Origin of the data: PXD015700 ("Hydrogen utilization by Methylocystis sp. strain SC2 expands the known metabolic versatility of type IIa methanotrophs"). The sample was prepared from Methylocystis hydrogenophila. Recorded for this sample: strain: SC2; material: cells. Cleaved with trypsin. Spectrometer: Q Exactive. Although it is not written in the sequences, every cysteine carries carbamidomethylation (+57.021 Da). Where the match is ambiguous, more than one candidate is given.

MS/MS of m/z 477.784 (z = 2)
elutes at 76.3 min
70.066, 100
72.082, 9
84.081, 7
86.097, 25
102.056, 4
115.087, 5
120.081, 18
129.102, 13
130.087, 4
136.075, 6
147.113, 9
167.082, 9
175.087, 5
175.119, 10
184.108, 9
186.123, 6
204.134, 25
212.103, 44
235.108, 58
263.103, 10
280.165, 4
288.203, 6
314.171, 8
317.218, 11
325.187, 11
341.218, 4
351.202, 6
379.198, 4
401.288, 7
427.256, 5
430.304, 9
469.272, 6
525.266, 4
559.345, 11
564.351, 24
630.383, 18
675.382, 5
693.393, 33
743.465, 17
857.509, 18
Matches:
#1 PNLAELLGK, 99%
PTMs: none; Monoisotopic mass: 953.5546 Da; Share of listed intensity explained: 63%; Backbone bonds with an ion: 8 of 8; Residues whose order the peaks leave open: none
Fragment ions: 147.113 y1 | 204.134 y2 | 317.218 y3 | 430.304 y4 | 559.345 y5 | 630.383 y6 | 743.465 y7 | 857.509 y8 | 212.103 b2 | 325.187 b3 | 525.266 b5 | 129.102 y1-H2O | 130.087 y1-NH3 | 186.123 y2-H2O | 379.198 b4-NH3 | 184.108 a2 | 469.272 parent-NH3²⁺ | 314.171 internal-LAE | 427.256 internal-LAEL | 70.066 immonium P | 84.081 immonium K-NH3 | 86.097 immonium L/I | 102.056 immonium E